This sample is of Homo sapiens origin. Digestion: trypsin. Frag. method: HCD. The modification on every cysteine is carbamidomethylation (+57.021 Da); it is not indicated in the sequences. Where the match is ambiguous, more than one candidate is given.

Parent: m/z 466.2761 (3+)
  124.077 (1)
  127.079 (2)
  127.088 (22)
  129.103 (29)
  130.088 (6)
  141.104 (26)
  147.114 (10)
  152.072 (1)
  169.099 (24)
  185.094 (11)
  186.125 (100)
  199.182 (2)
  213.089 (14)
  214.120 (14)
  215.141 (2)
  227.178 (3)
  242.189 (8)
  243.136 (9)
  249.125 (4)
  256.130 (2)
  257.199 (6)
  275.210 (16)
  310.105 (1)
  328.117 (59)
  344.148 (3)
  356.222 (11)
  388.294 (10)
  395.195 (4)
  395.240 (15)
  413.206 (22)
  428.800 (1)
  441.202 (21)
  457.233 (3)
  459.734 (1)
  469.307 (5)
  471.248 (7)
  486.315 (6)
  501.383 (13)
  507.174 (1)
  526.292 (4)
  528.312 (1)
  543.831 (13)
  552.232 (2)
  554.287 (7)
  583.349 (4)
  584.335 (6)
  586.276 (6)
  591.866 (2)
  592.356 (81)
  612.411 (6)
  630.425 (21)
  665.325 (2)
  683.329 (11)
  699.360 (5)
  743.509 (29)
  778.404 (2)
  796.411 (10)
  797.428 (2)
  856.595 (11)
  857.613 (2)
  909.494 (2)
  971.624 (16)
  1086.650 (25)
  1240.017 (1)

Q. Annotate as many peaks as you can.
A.
ion	m/z
y1 +K	147.114
y2 +K	275.210
y3 +L	388.294
y4 +L	501.383
y5 +Q[Deamidated]	630.425
y6 +L	743.509
y7 +I	856.595
y7(2+)	428.800
y8 +D	971.624
y8(2+)	486.315
y9 +D	1086.650
y9(2+)	543.831
y10(2+) +P	592.356
y10(3+)	395.240
b2 +NV	214.120
y1-18	129.103
y1-17	130.088
y2-18	257.199
y10-18(2+)	583.349
a2	186.125
int PD-28	185.094
int IL-28	199.182
int PD	213.089
int LQ[Deamidated]-28	215.141
int IL	227.178
int LK	242.189
int LQ[Deamidated]	243.136
int PDD	328.117
int DDI	344.148
int ILQ[Deamidated]	356.222
int PDDI	441.202
int DDIL	457.233
int ILQ[Deamidated]L	469.307
int DILQ[Deamidated]	471.248
int PDDIL	554.287
int PDDILQ[Deamidated]	683.329

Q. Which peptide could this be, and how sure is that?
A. {"NVPDDILQ[Deamidated]LLKK": "confident"}